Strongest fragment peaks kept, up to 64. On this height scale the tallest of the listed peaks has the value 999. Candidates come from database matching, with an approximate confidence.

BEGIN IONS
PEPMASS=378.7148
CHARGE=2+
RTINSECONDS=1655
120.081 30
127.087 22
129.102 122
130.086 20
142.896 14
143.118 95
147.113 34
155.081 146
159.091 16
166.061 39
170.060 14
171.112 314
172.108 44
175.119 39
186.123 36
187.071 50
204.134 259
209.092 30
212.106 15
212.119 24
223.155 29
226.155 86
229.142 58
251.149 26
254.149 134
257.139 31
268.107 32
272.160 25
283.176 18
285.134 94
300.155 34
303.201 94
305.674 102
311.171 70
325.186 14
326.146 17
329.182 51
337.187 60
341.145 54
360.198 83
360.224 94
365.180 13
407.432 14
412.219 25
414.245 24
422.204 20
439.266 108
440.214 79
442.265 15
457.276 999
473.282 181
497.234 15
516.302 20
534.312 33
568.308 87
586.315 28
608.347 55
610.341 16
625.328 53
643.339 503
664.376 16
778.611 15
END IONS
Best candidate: IGEPGVGK
Estimated probability: 90%
Could also be: LGEPGVGK (10%)
The I/L forms fit the peaks equally well.
Error: -3.6 ppm; Intensity explained: 68%; Backbone bonds with an ion: 7 of 7; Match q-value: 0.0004; Observed mass: 755.415 Da; Cleavage: one end was not made by the enzyme
Identified fragments, taking the likeliest candidate: 147.11 = y1 +K, 204.13 = y2 +G, 303.20 = y3 +V, 360.22 = y4 +G, 457.28 = y5 +P, 229.14 = y5(2+), 586.32 = y6 +E, 643.34 = y7 +G, 171.11 = b2 +IG, 300.16 = b3 +E, 129.10 = y1-H2O, 130.09 = y1-NH3, 186.12 = y2-H2O, 568.31 = y6-H2O, 625.33 = y7-H2O, 143.12 = a2, 272.16 = a3, 127.09 = int. PG-CO, 155.08 = int. PG, 187.07 = int. GE, 254.15 = int. PGV, 311.17 = int. PGVG, 341.15 = int. GEPG

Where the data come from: This sample is of Marchantia polymorpha origin. The digesting enzyme was trypsin. Data were collected with HCD fragmentation on Orbitrap Exploris 480.